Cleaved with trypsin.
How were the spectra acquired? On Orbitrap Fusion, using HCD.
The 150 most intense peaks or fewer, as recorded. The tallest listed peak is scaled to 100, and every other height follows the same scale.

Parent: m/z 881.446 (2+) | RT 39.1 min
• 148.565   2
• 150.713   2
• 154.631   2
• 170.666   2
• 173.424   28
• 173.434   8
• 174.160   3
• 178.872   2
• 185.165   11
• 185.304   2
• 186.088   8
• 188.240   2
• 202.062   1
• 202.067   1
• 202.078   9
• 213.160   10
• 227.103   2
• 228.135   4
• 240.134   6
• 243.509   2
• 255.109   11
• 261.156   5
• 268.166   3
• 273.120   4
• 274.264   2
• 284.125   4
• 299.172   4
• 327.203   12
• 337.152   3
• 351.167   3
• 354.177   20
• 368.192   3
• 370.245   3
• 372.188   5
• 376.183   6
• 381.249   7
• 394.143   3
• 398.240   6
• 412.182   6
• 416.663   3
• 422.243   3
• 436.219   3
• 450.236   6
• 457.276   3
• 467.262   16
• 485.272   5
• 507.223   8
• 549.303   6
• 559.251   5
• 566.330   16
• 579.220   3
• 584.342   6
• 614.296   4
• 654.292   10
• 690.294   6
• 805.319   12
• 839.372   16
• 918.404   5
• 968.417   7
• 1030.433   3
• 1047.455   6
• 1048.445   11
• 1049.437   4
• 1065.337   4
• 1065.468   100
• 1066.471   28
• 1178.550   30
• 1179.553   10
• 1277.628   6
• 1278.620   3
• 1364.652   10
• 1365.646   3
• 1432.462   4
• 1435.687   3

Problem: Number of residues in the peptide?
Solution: 16 residues in total.

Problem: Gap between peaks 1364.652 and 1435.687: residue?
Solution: With a residue mass of 71.037, alanine (A) matches the gap of 71.035.

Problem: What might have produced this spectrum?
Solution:
- VLNASVIPEGQFMDNK: almost certain

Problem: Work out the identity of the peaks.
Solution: 261.156 is y2+ | 376.183 is y3+ | 507.223 is y4+ | 654.292 is y5+ | 839.372 is y7+ | 968.417 is y8+ | 1065.468 is y9+ | 1178.550 is y10+ | 1277.628 is y11+ | 1364.652 is y12+ | 1435.687 is y13+ | 213.160 is b2+ | 327.203 is b3+ | 398.240 is b4+ | 485.272 is b5+ | 584.342 is b6+ | 1047.455 is y9-H2O+ | 1048.445 is y9-NH3+ | 467.262 is b5-H2O+ | 566.330 is b6-H2O+ | 185.165 is a2+ | 370.245 is a4+ | 457.276 is a5+ | 186.088 is NA internal | 227.103 is PE internal | 228.135 is LN internal | 255.109 is NAS-H2O internal | 273.120 is NAS internal | 284.125 is PEG internal | 299.172 is LNA internal | 372.188 is NASV internal | 394.143 is FMD internal | 412.182 is PEGQ internal | 559.251 is PEGQF internal | 690.294 is PEGQFM internal | 1066.471 is y9+ M+1 | 1179.553 is y10+ M+1 | 1278.620 is y11+ M+1 | 1365.646 is y12+ M+1

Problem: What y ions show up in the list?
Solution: y2, y3, y4, y5, y7, y8, y9, y10, y11, y12 and y13.

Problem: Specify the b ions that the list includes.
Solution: b2, b3, b4, b5 and b6.

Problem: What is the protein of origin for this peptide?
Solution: LOW QUALITY PROTEIN: myosin heavy chain, fast skeletal muscle (LOC106569812, A0ABM3CV64, Salmo salar), residues 726 to 741; it is shared, with other genes numbering 33.